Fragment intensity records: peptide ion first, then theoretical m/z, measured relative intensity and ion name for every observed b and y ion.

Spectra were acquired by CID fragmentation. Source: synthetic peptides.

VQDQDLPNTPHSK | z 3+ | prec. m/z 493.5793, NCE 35
1008.511 [2] y9
893.484 [4] y8
780.400 [46] y7
699.331 [21] b6
690.331 [21] y12^2
683.347 [12] y6
666.813 [2] b12^2
626.302 [100] y11^2
623.297 [4] b11^2
586.247 [48] b5
569.304 [16] y5
568.788 [7] y10^2
504.759 [3] y9^2
471.220 [3] b4
468.257 [15] y4
447.246 [58] y8^2
390.704 [80] y7^2
371.204 [1] y3
343.161 [4] b3
342.177 [1] y6^2
285.156 [2] y5^2
234.145 [4] y2
228.134 [23] b2

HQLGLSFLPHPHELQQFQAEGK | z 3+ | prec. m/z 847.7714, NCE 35
1645.808 [2] y14
1411.696 [8] y12
1314.644 [2] y11
1202.624 [10] y21^2
1177.585 [3] y10
1138.595 [100] y20^2
1130.611 [16] b10
1105.069 [1] b19^2
1082.053 [46] y19^2
1069.550 [6] b18^2
1053.542 [6] y18^2
1048.542 [3] y9
1005.521 [2] b17^2
997.000 [23] y17^2
993.552 [1] b9
953.484 [10] y16^2
935.458 [3] y8
931.987 [2] b16^2
896.499 [9] b8
879.950 [4] y15^2
823.408 [22] y14^2
807.400 [5] y7
803.928 [4] b14^2
783.415 [4] b7
774.881 [3] y13^2
747.386 [4] b13^2
706.352 [27] y12^2
682.865 [2] b12^2
679.341 [3] y6
657.826 [2] y11^2
636.346 [4] b6
614.335 [1] b11^2
589.296 [1] y10^2
565.809 [3] b10^2
549.314 [4] b5
532.273 [4] y5
524.775 [1] y9^2
436.230 [2] b4
404.214 [2] y4
379.209 [3] b3
333.177 [1] y3
266.125 [5] b2

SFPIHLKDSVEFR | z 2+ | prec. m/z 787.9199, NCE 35
1400.721 [1] b12
1340.732 [5] y11
1253.652 [8] b11
1243.679 [4] y10
1130.595 [21] y9
1124.610 [3] b10
993.536 [23] y8
938.509 [6] b8
880.452 [29] y7
823.482 [4] b7
752.357 [25] y6
744.404 [26] y12^2
700.864 [3] b12^2
695.388 [12] b6
670.870 [100] y11^2
637.330 [20] y5
627.330 [5] b11^2
622.343 [3] y10^2
582.303 [9] b5
565.801 [21] y9^2
550.298 [2] y4
513.274 [3] b9^2
497.272 [2] y8^2
469.758 [2] b8^2
451.230 [4] y3
445.245 [2] b4
440.730 [2] y7^2
412.245 [2] b7^2
348.197 [4] b6^2
332.160 [2] b3
322.187 [12] y2
235.108 [1] b2

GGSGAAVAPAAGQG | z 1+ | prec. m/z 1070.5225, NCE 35
995.490 [52] b13
956.480 [2] y12
869.448 [4] y11
867.432 [12] b12
812.426 [2] y10
810.410 [35] b11
741.389 [5] y9
739.373 [11] b10
670.352 [8] y8
668.336 [1] b9
571.283 [58] y7
500.246 [100] y6

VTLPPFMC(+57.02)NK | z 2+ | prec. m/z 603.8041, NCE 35
1006.485 [7] y8
893.401 [76] y7
796.348 [8] y6
786.422 [1] b7
655.381 [1] b6
554.270 [2] y9^2
552.227 [2] y4
503.746 [43] y8^2
447.204 [100] y7^2
421.186 [2] y3
411.260 [2] b4
398.678 [2] y6^2
314.207 [2] b3
261.156 [2] y2
201.123 [2] b2